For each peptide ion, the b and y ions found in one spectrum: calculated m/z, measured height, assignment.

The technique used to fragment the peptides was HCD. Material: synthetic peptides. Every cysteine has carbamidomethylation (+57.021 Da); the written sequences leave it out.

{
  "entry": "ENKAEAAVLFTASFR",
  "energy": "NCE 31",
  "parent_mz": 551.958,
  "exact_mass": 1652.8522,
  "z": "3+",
  "peak_mz": [175.119, 244.093, 291.156, 322.156, 322.187, 357.674, 364.690, 372.188, 407.209, 409.219, 421.232, 443.225, 463.751, 480.257, 537.285, 572.267, 581.304, 587.809, 643.305, 705.891, 714.342, 728.373, 813.410, 841.457, 926.494, 940.525, 1073.563],
  "height": [58, 10, 26, 9, 40, 82, 62, 17, 87, 196, 10, 31, 32, 475, 14, 32, 851, 12, 63, 5, 274, 999, 364, 328, 136, 24, 9],
  "ann": ["y1", "b2", "y5^2", "b6^2", "y2", "b7^2", "y6^2", "b3", "b8^2", "y3", "y7^2", "b4", "b9^2", "y4", "b10^2", "b5", "y5", "b11^2", "b6", "y13^2", "b7", "y6", "b8", "y7", "b9", "y8", "b10"]
}

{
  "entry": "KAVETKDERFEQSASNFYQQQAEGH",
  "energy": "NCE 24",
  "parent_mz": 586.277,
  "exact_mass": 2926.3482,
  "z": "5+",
  "peak_mz": [156.077, 200.139, 213.098, 335.151, 342.141, 399.180, 413.178, 428.250, 480.712, 540.606, 541.237, 569.616, 607.631, 656.653, 669.295, 711.008, 797.354, 810.405, 853.921, 910.942, 984.477, 1066.008],
  "height": [522, 39, 172, 76, 133, 48, 479, 49, 52, 91, 309, 133, 934, 899, 482, 77, 364, 120, 223, 999, 383, 95],
  "ann": ["y1", "b2", "y2", "y6^2", "y3", "y7^2", "y4", "b4", "y8^2", "b14^3", "y5", "b15^3", "b16^3", "b17^3", "y6", "b18^3", "y7", "b14^2", "b15^2", "b16^2", "b17^2", "b18^2"]
}

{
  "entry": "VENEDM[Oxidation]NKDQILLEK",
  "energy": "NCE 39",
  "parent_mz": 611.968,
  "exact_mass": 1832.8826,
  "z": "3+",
  "peak_mz": [147.113, 229.118, 276.155, 343.161, 389.239, 502.324, 550.819, 610.248, 615.408, 624.337, 681.850, 743.466, 803.393, 858.493, 976.404, 986.588, 1100.631],
  "height": [999, 824, 926, 39, 899, 675, 36, 24, 171, 65, 71, 168, 32, 366, 24, 137, 121],
  "ann": ["y1", "b2", "y2", "b3", "y3", "y4", "y9^2", "b10^2", "y5", "y10^2", "y11^2", "y6", "y13^2", "y7", "b8", "y8", "y9"]
}

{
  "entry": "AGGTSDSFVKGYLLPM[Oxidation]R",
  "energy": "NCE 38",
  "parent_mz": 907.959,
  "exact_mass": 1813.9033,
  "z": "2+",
  "peak_mz": [129.066, 175.119, 186.087, 287.135, 419.207, 489.194, 532.291, 576.226, 645.375, 723.294, 808.439, 822.363, 865.460, 993.555, 1007.479, 1092.623, 1170.543, 1283.627],
  "height": [250, 875, 312, 416, 999, 230, 205, 192, 206, 214, 78, 106, 653, 481, 258, 250, 191, 85],
  "ann": ["b2", "y1", "b3", "b4", "y3", "b6", "y4", "b7", "y5", "b8", "y6", "b9", "y7", "y8", "b11", "y9", "b12", "b13"]
}